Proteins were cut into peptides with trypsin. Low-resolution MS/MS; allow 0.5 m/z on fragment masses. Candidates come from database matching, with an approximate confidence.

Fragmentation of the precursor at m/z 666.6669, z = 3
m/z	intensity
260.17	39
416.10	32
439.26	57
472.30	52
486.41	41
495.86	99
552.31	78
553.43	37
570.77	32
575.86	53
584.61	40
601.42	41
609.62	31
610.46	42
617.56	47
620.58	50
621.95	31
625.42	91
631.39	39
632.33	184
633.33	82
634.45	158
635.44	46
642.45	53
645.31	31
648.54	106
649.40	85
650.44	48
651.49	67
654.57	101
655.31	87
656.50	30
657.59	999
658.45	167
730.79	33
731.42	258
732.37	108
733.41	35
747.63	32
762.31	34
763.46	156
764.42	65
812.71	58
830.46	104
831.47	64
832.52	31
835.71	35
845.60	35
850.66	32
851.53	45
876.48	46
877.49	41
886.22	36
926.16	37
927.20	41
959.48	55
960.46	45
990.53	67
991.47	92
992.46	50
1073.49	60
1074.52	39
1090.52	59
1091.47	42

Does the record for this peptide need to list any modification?
Yes, the peptide bears carbamidomethylation on C11 and carbamidomethylation on C14.

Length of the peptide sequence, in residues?
Peptide length = 18 residues.

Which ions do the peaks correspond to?
y(4) (472.30), y(5) (632.33), y(6) (731.42), y(7) (830.46), y(11)^2 (610.46), b(5) (651.49), b(12)-18^2 (625.42), y(8)^2 or b(10)-18^2 (495.86), b(12)^2 or b(5)-17 (634.45), y(6) M+1 (732.37), y(7) M+1 (831.47)

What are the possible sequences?
VKEFFGAGTAC(+57.02)VVC(+57.02)PVEK
Chance of being right: 0.99

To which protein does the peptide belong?
Branched-chain-amino-acid aminotransferase (A0A8W8N8Y6), residues 332 to 349.

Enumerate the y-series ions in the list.
y4, y5, y6, y7 and y11.

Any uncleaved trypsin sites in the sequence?
1, located after K2.

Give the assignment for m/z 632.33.
The peak at m/z 632.33 is the ion y(5), which here means the last 5 residues (CPVEK), charge 1+.